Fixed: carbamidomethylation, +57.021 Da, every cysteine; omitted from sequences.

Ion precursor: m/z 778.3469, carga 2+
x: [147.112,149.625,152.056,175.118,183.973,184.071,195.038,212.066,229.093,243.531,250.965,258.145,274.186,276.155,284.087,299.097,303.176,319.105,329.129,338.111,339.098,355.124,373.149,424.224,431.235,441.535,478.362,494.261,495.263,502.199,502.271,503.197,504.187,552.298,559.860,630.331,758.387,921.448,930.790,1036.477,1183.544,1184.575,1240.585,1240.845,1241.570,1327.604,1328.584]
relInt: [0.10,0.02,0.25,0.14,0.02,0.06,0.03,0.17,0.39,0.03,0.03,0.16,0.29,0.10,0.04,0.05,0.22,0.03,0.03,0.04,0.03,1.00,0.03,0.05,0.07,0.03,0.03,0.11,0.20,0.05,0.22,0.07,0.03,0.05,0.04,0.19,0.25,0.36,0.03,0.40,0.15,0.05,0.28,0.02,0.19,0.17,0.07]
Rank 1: NNSGFDYQQAQGAR
Confidence: confident, 99%
Close rivals: -
Modified residues: none | Formula: C64H94N22O24 | Precursor error: -1.2 ppm | Explained intensity: 45% | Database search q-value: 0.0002 | Residues the ladder does not order: S3-G4, G12-A13
Labelled peaks:
| m/z | ion |
|---|---|
| 175.118 | y1 |
| 303.176 | y3 |
| 431.235 | y4 |
| 502.271 | y5 |
| 630.331 | y6 |
| 758.387 | y7 |
| 921.448 | y8 |
| 1036.477 | y9 |
| 1183.544 | y10 |
| 1327.604 | y12 |
| 229.093 | b2 |
| 373.149 | b4 |
| 212.066 | b2-NH3 |
| 299.097 | b3-NH3 |
| 502.199 | b5-H2O |

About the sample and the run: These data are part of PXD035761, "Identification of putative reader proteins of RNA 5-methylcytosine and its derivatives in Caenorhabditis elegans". Source organism: Caenorhabditis elegans. Experimental condition: material: whole worm lysate, RNA bait pulldown; time: gravid adult; medium: NGM plates with E. coli HB101. Digestion was done with trypsin. The instrument was Q Exactive. Where isotope peaks gave a fragment's charge, it was converted to its singly charged m/z.